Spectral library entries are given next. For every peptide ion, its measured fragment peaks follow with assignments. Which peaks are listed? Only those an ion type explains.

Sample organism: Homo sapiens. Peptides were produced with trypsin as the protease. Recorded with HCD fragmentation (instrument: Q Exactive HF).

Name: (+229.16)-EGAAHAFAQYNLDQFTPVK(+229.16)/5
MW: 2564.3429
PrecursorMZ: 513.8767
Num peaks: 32
110.072 422 immonium H
120.081 820 immonium F
136.076 582 immonium Y
219.113 57 int(AF)
228.134 62 int(NL)
229.119 45 int(LD)
230.170 392 cleaved tag
244.093 93 int(DQ)
278.113 53 int(YN)
286.702 120 y3^2+
348.187 778 b5^2+
359.213 48 b1
376.276 999 y1
383.706 804 b6^2+
457.240 438 b7^2+
475.344 296 y2
487.272 125 b3
492.759 406 b8^2+
530.313 55 a4
556.788 332 b9^2+
558.309 486 b4
572.397 669 y3
638.320 70 b10^2+
667.373 60 a5
673.445 69 y4
695.339 63 b11^2+
695.367 144 b5
695.842 65 b11^2+ iso1
766.404 106 b6
864.413 57 b14-18^2+
913.473 64 b7
930.562 62 y6-18
Estimated confidence: almost certain, 99%

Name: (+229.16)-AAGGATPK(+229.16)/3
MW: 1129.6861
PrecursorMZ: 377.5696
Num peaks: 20
173.092 33 int(AT)
230.114 11 int(GAT)
230.170 487 cleaved tag
237.168 291 y2^2+
273.212 111 a1
301.207 223 b1
344.250 66 a2
359.249 21 y1-17
372.245 170 b2
401.271 22 a3
429.266 347 b3
455.318 12 y2-18
458.292 173 a4
473.329 769 y2
486.287 999 b4
529.330 455 a5
557.325 362 b5
630.378 31 a6
640.362 12 b6-18
658.372 20 b6
Estimated confidence: almost certain, 98%

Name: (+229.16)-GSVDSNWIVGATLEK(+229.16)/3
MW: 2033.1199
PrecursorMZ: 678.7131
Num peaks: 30
157.097 51 int(VG)
159.092 938 immonium W
187.144 52 int(TL-28)
212.103 47 int(GAT-18)
215.139 34 int(TL)
230.114 33 int(GAT)
230.170 438 cleaved tag
287.191 29 b1
374.224 57 b2
376.276 430 y1
445.297 36 a3
473.292 95 b3
487.308 64 y2-18
505.318 404 y2
588.319 334 b4
618.403 164 y3
657.341 43 b5-18
675.351 158 b5
719.450 139 y4
761.399 167 a6
771.383 68 b6-18
789.394 999 b6
790.486 42 y5
829.498 38 y6-18
847.509 173 y6
928.566 29 y7-18
946.577 95 y7
947.479 206 a7
975.473 309 b7
1088.556 34 b8
Estimated confidence: almost certain, 99%